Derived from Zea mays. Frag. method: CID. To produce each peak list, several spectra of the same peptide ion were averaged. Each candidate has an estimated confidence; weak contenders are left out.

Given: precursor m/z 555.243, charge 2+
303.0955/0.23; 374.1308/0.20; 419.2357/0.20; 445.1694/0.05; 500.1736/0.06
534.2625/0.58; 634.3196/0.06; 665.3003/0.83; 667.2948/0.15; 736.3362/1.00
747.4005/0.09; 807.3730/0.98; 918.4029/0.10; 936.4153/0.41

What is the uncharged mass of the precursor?
It comes to 1108.471 Da, via (m/z − 1.00728) × 2.

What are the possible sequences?
[+42.0106]-MEAAMDLMR
Match probability: 0.99
Competing matches: none found

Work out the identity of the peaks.
b2 303.0955
b3 374.1308
y3 419.2357
b4 445.1694
y4 534.2625
y5 665.3003
y6 736.3362
y7 807.3730
y8-H2O 918.4029
y8 936.4153

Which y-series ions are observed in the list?
y3, y4, y5, y6, y7 and y8.

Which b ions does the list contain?
b2, b3 and b4.

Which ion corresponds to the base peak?
The m/z 736.3362 peak is y6, meaning the last 6 residues (AMDLMR), charge 1+.